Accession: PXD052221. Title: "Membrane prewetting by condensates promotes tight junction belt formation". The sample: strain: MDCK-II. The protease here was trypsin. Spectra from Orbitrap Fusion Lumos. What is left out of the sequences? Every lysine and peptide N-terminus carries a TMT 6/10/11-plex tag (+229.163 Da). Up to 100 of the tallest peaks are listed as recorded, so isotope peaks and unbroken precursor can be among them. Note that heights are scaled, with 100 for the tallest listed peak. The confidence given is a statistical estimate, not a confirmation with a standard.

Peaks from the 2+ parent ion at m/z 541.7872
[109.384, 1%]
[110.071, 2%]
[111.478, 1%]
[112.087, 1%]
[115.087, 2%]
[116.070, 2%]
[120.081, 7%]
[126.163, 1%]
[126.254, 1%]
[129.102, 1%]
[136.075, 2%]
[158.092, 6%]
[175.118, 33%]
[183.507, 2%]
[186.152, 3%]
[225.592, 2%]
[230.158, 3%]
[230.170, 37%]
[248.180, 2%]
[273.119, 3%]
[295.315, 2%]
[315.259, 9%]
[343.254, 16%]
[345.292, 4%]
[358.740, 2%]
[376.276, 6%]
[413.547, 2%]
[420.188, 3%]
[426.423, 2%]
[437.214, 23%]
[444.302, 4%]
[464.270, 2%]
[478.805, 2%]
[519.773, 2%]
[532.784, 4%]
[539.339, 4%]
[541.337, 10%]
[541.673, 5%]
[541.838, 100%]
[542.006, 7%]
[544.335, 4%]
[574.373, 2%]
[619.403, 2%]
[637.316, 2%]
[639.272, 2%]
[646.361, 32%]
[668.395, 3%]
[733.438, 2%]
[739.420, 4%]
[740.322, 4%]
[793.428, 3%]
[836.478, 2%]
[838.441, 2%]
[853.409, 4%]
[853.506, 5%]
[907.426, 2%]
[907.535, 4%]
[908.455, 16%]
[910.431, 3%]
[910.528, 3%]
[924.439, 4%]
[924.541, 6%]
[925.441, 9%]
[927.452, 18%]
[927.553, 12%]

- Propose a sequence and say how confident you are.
  LTSDFDR [0.85]

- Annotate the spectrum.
  m/z 175.118: y1
m/z 437.214: y3
m/z 639.272: y5
m/z 740.322: y6
m/z 343.254: b1
m/z 444.302: b2
m/z 646.361: b4
m/z 793.428: b5
m/z 908.455: b6
m/z 158.092: y1-17
m/z 273.119: y2-17
m/z 420.188: y3-17
m/z 315.259: a1
m/z 532.784: precursor-18^2
m/z 112.087: imm. R-17
m/z 120.081: imm. F
m/z 230.170: intact tag